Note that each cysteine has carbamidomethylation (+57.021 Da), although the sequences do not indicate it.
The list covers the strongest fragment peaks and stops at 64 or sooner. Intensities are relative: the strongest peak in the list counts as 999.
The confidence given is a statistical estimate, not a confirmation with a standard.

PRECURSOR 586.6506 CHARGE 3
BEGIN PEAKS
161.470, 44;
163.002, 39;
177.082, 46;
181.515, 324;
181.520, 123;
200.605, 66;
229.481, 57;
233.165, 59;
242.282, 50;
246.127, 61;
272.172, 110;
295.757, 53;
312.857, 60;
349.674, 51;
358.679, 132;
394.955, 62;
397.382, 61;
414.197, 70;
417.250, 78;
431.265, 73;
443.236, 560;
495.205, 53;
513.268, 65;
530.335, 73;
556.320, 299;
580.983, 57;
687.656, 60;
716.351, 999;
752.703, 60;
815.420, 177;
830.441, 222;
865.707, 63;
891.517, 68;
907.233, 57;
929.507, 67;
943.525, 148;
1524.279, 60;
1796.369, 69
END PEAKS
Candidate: LGIFVDGQLVCIGNPR (high, 99%)
Elemental formula: C78H128N22O22S
Explained intensity: 62%
Bond coverage: 8 of 15
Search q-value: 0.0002
Order taken from the database: L1-F4, D6-Q8, G13-N14, P15-R16
Fragment ions: 272.172 (y(2)), 443.236 (y(4)), 556.320 (y(5)), 716.351 (y(6)), 358.679 (y(6)^2), 815.420 (y(7)), 431.265 (b(4)), 530.335 (b(5)), 830.441 (b(8)), 943.525 (b(9)), 414.197 (internal DGQL), 417.250 (internal GIFV)

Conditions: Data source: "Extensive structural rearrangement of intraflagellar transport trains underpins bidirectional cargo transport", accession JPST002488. Sample source (organism): Chlamydomonas reinhardtii. Sample details: strain: CC-4422 (dhc1b-3, mt+); genotype: dhc1b-3 temperature-sensitive dynein-2 heavy chain mutant; material: cilia; treatment: 34 °C for 10 hours, in situ DSSO cross-linking; medium: Tris-acetate-phosphate (TAP); extract: DSSO cross-linked peptides, size exclusion chromatography fraction; fraction: SEC C4. Digest: trypsin. The mass spectrometer used for acquisition was Orbitrap Eclipse.